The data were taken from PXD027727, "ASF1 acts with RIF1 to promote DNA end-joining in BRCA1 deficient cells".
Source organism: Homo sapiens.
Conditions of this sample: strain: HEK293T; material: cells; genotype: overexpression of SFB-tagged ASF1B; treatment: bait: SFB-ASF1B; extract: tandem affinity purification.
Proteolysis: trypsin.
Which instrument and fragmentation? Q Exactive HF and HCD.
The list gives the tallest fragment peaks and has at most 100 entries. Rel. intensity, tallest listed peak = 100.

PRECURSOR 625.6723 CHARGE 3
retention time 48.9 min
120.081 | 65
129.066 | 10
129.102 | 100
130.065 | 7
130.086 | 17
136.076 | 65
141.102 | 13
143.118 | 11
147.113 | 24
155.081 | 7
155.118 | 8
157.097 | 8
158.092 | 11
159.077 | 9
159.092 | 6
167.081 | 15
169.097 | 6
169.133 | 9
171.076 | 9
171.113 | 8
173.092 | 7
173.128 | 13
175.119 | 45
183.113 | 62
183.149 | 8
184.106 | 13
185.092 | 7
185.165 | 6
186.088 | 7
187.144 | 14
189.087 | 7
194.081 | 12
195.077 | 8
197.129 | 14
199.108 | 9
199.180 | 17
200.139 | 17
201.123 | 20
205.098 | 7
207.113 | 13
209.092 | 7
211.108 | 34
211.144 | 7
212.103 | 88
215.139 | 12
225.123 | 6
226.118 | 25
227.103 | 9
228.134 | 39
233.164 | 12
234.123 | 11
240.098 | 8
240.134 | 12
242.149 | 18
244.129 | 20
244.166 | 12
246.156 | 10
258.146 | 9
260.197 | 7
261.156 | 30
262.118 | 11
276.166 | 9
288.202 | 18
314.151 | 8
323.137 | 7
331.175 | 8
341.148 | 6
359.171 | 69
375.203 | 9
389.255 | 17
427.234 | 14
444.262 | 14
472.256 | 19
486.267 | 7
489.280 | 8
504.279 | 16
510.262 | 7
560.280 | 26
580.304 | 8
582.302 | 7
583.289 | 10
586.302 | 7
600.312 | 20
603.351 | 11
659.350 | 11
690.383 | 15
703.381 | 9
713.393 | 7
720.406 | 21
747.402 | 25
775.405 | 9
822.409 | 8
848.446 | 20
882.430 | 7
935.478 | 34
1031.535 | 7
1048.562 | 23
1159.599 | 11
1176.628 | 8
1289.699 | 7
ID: LNPNFLQLSTGSVDKNK
Confidence: 0.99
Molecular formula: C82H135N23O27
Calculated monoisotopic mass: 1873.9898 Da
Error: +2.8 ppm
Explained intensity: 41%
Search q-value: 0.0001
Protein match: CCR4-NOT transcription complex subunit 4 (CNOT4, O95628)
Residues: 247-263
Species: Homo sapiens
Residues whose order the peaks leave open: L1-N2, P3-F5
Peak assignments: 120.081 = imm F | 129.102 = y1-H2O | 130.086 = y1-NH3 | 147.113 = y1 | 200.139 = a2 | 211.108 = b2-NH3 | 228.134 = b2 | 244.129 = y2-NH3 | 261.156 = y2 | 359.171 = int PNF | 375.203 = int NFL | 389.255 = y3 | 472.256 = int PNFL | 486.267 = y4-H2O | 504.279 = y4 | 580.304 = y11-NH3(2+) | 586.302 = b5 | 600.312 = int PNFLQ | 603.351 = y5 | 690.383 = y6 | 747.402 = y7 | 848.446 = y8 | 935.478 = y9 | 1031.535 = y10-NH3 | 1048.562 = y10 | 1159.599 = y11-NH3 | 1176.628 = y11 | 1289.699 = y12